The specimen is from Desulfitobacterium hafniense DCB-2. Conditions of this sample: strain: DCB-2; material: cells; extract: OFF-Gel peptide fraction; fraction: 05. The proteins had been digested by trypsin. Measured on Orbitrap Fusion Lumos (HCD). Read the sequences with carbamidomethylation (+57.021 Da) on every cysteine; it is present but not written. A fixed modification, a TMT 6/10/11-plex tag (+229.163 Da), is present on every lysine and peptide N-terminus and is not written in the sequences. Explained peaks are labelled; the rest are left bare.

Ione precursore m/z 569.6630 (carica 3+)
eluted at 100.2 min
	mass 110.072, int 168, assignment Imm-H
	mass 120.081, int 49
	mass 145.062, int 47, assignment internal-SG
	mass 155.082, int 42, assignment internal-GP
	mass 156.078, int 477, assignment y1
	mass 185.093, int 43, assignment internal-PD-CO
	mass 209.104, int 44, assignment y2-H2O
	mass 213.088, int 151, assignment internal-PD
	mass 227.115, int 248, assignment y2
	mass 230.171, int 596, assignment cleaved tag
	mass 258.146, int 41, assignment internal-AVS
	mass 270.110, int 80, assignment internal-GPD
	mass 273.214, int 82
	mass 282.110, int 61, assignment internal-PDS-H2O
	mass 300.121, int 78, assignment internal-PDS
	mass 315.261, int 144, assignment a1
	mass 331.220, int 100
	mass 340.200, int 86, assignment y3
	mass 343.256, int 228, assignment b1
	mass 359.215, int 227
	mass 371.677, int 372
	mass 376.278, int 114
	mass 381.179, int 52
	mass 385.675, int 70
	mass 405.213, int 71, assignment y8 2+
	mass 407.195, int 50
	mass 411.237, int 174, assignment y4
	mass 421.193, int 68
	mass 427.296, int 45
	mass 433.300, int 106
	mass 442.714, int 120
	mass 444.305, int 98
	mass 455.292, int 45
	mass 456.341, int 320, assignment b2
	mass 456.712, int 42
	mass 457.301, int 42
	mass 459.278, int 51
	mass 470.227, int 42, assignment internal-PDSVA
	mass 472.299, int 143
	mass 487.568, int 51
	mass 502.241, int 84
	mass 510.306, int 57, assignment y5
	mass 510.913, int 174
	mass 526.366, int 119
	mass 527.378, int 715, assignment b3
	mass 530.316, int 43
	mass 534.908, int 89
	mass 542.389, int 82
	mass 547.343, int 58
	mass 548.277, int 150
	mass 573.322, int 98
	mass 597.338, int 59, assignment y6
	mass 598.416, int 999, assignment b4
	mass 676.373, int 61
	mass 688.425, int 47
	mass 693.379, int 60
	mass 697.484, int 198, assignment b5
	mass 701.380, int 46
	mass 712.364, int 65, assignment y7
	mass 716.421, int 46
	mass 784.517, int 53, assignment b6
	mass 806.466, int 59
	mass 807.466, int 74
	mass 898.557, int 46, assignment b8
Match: ILAAVSGGPDSVALAH (very strong)
Modifications: only the fixed ones
Precursor mass error: +6.2 ppm
Cleavages seen: 14 of 15
Protein match: tRNA(Ile)-lysidine synthase (tilS, B8FZC9)
Location: 20-35
Protein's organism: Desulfitobacterium hafniense
Peptide ends: one end was not made by the enzyme